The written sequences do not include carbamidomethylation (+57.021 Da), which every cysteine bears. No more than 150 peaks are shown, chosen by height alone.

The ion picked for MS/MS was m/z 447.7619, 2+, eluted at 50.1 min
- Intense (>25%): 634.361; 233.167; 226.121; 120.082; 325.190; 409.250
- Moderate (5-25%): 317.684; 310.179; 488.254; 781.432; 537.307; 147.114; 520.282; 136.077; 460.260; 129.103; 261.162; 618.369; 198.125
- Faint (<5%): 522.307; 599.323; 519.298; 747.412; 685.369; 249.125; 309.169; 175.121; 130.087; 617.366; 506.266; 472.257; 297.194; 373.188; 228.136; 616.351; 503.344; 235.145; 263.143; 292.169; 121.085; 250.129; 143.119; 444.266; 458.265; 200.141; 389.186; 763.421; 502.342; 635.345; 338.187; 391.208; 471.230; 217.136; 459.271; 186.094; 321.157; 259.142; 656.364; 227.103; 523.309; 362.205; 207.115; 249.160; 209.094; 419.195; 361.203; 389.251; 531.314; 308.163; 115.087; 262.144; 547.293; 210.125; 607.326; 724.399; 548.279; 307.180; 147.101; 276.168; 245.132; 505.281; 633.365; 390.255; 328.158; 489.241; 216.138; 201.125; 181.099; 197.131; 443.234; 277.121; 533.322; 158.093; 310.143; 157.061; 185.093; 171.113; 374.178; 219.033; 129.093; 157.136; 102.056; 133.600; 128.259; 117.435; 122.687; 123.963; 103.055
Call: IFPQVYK
Confidence in the match: 99%
Explained intensity: 82%
Cleavages seen: 6 of 6
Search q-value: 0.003
Neutral mass: 893.509 Da
Order not fixed by the main ion series: none
Fragment annotation: immonium F (120.082), immonium F isotope (121.085), y1-H2O (129.103), y1-NH3 (130.087), immonium Y (136.077), y1 (147.114), PQ-CO internal (198.125), QV-CO internal (200.141), FP-CO internal (217.136), PQ internal (226.121), QV internal (228.136), a2 (233.167), VY-CO internal (235.145), FP internal (245.132), b2 (261.162), VY internal (263.143), y2-H2O (292.169), y5-NH3++ (309.169), y2 (310.179), y5++ (317.684), PQV internal (325.190), FPQ internal (373.188), y3 (409.250), FPQV internal (472.257), PQVY internal (488.254), y4-H2O (519.298), y4-NH3 (520.282), y4 (537.307), y5 (634.361), y6 (781.432)

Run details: Peptides were generated by digestion with trypsin. Acquisition details: instrument Orbitrap Fusion Lumos, fragmentation HCD.